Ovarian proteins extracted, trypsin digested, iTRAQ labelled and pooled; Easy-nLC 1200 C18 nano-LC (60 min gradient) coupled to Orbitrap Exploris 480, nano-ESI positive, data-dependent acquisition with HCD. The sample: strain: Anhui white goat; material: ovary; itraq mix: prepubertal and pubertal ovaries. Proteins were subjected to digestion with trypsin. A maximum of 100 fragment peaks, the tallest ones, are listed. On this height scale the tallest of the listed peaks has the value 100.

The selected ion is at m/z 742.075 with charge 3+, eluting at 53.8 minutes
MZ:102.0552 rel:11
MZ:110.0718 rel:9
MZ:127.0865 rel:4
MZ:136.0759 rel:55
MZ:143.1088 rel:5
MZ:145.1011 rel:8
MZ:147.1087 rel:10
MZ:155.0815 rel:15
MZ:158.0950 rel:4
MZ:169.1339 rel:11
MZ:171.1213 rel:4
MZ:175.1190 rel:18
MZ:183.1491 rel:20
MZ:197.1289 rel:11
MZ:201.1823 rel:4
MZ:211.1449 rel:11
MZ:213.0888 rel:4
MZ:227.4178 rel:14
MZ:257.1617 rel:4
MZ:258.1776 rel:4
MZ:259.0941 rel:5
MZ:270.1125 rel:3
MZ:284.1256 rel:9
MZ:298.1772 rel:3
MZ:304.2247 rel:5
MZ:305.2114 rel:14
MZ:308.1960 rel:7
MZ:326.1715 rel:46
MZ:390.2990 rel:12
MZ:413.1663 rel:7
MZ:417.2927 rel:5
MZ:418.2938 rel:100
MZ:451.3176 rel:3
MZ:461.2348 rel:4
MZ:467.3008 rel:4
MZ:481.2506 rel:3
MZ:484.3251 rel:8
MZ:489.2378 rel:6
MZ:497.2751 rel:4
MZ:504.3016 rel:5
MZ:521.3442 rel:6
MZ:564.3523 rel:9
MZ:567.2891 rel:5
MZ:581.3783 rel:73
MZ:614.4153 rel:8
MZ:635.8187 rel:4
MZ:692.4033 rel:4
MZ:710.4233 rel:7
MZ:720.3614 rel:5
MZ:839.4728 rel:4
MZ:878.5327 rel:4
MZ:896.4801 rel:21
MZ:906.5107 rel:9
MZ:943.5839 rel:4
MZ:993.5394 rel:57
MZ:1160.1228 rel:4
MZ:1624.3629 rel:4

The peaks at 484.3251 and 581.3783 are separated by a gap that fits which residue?
Gap 97.0532: proline (P), residue mass 97.0528.

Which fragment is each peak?
175.1190 y1, 484.3251 y4, 581.3783 y5, 710.4233 y6, 839.4728 y7, 896.4801 y8, 993.5394 y9, 497.2751 y9^2, 418.2938 b1, 614.4153 b3, 906.5107 b5, 158.0950 y1-NH3, 257.1617 y2-NH3, 467.3008 y4-NH3, 564.3523 y5-NH3, 692.4033 y6-H2O, 390.2990 a1, 878.5327 a5, 127.0865 PG-CO internal, 155.0815 PG internal, 169.1339 PV-CO internal, 183.1491 PL-CO internal, 197.1289 PV internal, 211.1449 PL internal, 213.0888 DP internal, 259.0941 EE internal, 284.1256 PGE internal, 308.1960 PPI internal, 326.1715 PVE internal, 413.1663 PGEE internal, 489.2378 PVEY internal, 102.0552 imm(E), 136.0759 imm(Y), 305.2114 cleaved tag

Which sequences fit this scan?
[+304.2054]-LPVEYPLDPGEEPPIVR, very strong, 99%

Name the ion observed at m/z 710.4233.
mz=710.4233; ion=y6; description=the last 6 residues (EPPIVR), charge 1+